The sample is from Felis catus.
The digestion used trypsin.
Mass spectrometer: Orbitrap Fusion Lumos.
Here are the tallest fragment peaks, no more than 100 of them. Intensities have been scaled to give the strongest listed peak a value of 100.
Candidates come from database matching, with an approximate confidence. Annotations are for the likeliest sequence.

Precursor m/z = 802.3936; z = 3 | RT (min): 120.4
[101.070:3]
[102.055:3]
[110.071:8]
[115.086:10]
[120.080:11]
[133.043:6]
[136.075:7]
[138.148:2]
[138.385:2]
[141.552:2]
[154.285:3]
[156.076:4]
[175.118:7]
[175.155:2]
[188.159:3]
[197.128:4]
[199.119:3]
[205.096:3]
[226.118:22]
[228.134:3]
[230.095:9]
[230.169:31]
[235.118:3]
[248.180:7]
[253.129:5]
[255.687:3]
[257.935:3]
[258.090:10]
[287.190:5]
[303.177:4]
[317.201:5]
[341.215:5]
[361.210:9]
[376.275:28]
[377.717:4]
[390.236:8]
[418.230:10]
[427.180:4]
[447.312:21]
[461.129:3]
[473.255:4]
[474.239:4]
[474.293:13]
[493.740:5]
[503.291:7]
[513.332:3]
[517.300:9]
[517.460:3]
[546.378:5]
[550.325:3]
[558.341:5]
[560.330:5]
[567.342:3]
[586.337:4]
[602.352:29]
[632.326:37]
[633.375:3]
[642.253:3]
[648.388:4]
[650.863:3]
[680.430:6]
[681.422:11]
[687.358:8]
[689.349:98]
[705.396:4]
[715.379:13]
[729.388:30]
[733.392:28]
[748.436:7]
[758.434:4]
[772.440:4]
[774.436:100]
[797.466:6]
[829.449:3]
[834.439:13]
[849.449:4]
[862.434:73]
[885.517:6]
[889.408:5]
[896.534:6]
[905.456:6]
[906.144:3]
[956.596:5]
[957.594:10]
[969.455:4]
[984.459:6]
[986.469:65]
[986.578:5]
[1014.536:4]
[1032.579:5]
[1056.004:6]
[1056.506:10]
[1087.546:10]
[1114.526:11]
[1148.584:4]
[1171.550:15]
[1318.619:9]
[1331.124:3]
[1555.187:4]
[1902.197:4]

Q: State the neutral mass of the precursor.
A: The m/z less the proton mass (1.00728), all multiplied by 3, is 2404.159 Da.

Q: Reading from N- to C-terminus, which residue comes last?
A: R, arginine.

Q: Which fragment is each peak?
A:
mz,ion
175.118,y_1
303.177,y_2
503.291,y_4
729.388,y_6
889.408,y_7
986.469,y_8
493.740,y_8²⁺
1114.526,y_10
1171.550,y_11
1318.619,y_12
361.210,b_1
474.293,b_2
602.352,b_3
733.392,b_4
862.434,b_5
1087.546,b_7
715.379,b_4-H2O
705.396,a_4
834.439,a_5
226.118,internal-GAP
101.070,Q immonium
102.055,E immonium
120.080,F immonium
133.043,C(cam) immonium
230.169,intact tag

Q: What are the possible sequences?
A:
1) [TMT6plex]-MIQMEPQFGGAPC[Carbamidomethyl]PETVQR (confidence 99%)

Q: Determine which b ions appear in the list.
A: b1, b2, b3, b4, b5 and b7.